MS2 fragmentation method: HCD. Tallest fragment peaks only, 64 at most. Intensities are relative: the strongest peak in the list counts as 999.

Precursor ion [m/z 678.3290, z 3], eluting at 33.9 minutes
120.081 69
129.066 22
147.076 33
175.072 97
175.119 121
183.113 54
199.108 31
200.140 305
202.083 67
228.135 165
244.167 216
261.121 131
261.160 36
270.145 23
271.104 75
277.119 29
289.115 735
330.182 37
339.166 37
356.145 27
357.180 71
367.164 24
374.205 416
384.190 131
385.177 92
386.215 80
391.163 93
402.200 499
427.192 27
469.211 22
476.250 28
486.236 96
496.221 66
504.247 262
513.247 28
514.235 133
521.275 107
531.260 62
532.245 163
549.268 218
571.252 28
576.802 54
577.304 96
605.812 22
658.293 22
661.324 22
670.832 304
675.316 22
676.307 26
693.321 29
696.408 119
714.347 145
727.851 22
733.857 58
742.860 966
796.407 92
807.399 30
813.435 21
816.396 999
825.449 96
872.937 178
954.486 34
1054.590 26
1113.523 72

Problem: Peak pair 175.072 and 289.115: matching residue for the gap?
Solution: A residue mass of 114.043, that of asparagine (N), matches the observed gap of 114.043.

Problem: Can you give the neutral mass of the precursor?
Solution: The calculation (m/z − 1.00728) × 3 returns 2031.965 Da.

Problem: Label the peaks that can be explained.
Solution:
120.081: imm. F
147.076: a2
175.072: b2
175.119: y1
199.108: TP internal
200.140: NL-CO internal
202.083: SN internal
228.135: NL internal
261.121: a3
261.160: LF internal
270.145: ATP internal
271.104: b3-H2O
289.115: b3
356.145: PEE internal
357.180: ATPS internal
374.205: a4
384.190: b4-H2O
385.177: b4-NH3
386.215: y3
402.200: b4
521.275: a5
531.260: b5-H2O
532.245: b5-NH3
549.268: b5
670.832: y12++
675.316: b7-H2O
693.321: b7
714.347: y13++
733.857: y14-H2O++
742.860: y14++
796.407: y7-NH3
813.435: y7
816.396: y15++
872.937: y16++

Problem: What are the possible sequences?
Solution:
1. SSNLFGSPEEATPSSRPNR 99%

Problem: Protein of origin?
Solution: Jupiter microtubule associated homolog 2 (JPT2, Q9H910), residues 24 to 42.

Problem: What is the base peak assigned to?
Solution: mz=816.396; ion=y15++; description=the last 15 residues (FGSPEEATPSSRPNR), charge 2+